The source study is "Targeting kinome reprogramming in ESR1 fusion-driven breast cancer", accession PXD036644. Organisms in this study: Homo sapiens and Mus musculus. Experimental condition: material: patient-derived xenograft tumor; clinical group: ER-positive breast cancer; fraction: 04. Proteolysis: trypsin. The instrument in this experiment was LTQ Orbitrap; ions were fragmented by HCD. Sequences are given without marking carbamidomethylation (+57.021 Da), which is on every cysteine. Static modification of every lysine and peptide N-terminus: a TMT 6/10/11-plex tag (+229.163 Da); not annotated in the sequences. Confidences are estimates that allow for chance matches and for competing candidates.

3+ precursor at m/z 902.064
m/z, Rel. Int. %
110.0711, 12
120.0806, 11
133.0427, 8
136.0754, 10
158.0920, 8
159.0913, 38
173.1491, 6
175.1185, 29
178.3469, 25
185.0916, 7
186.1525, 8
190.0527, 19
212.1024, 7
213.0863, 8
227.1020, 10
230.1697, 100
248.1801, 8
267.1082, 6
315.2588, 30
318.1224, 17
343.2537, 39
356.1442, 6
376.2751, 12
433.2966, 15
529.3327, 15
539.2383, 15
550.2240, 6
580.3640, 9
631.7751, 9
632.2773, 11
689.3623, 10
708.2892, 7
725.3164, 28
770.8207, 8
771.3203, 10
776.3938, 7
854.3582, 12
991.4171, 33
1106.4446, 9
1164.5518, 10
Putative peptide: LWCSTTADYDRDHEWGFCR - confident, 99%
Backbone bonds with an ion: 12 of 18; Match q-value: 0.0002; Protein: Cation-independent mannose-6-phosphate receptor (IGF2R, P11717); Residues: 1925-1943; Taxon: Homo sapiens; Measured neutral mass: 2703.170 Da; Residues whose order the peaks leave open: T5-D8, Y9-D10, G16-C18
Annotated peaks:
imm(H) 110.0711
imm(F) 120.0806
imm(C(cam)) 133.0427
imm(Y) 136.0754
y1-NH3 158.0920
imm(W) 159.0913
y1 175.1185
intact tag 230.1697
int HE 267.1082
a1 315.2588
y2-NH3 318.1224
b1 343.2537
b2 529.3327
y4 539.2383
int DYDR 550.2240
y9^2+ 631.7751
y9^2+ isotope 632.2773
b3 689.3623
y5-NH3 708.2892
y5 725.3164
y11^2+ 770.8207
y11^2+ isotope 771.3203
b4 776.3938
y6 854.3582
y7 991.4171
y8 1106.4446
b8 1164.5518